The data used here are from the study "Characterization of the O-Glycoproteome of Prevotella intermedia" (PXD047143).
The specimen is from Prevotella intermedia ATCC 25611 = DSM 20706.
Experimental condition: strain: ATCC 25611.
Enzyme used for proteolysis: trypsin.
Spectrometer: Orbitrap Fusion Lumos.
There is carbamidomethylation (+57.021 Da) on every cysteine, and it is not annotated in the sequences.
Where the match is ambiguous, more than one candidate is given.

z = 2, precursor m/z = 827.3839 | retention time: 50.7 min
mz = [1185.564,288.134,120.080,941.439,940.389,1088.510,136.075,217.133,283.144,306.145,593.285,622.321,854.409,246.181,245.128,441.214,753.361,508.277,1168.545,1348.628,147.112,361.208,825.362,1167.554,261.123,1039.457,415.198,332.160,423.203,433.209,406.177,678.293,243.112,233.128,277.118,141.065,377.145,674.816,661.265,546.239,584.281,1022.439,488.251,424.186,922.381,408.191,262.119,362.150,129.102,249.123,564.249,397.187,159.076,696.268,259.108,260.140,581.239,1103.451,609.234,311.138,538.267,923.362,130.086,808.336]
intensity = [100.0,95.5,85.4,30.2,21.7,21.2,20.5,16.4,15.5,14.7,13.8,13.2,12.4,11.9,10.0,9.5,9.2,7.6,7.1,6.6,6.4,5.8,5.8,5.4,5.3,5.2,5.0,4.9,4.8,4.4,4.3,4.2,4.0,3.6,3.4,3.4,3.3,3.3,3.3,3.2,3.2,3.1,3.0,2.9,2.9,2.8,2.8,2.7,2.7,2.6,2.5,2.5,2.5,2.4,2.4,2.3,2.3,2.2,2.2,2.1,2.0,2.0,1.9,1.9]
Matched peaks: 147.112 -> y1 +K | 246.181 -> y2 +V | 361.208 -> y3 +D | 508.277 -> y4 +F | 622.321 -> y5 +N | 753.361 -> y6 +M | 854.409 -> y7 +T | 941.439 -> y8 +S | 1088.510 -> y9 +F | 1185.564 -> y10 +P | 593.285 -> y10++ | 1348.628 -> y11 +Y | 674.816 -> y11++ | 159.076 -> b2 +GT | 306.145 -> b3 +F | 129.102 -> y1-H2O | 130.086 -> y1-NH3 | 1167.554 -> y10-H2O | 1168.545 -> y10-NH3 | 584.281 -> y10-H2O++ | 141.065 -> b2-H2O | 288.134 -> b3-H2O | 217.133 -> PF-CO internal | 233.128 -> YP-CO internal | 245.128 -> PF internal | 249.123 -> TF internal | 261.123 -> YP internal | 262.119 -> NF internal | 283.144 -> FY-CO internal | 311.138 -> FY internal | 332.160 -> PFS internal | 377.145 -> NFD internal | 408.191 -> FYP internal | 433.209 -> PFST internal | 564.249 -> PFSTM internal | 678.293 -> PFSTMN internal | 120.080 -> immonium F | 136.075 -> immonium Y
Match: GTFYPFSTMNFDVK
Match probability: 0.99
Modified residues: none; Molecular formula: C78H108N16O22S; Monoisotopic mass: 1652.7545 Da; Intensity explained: 84%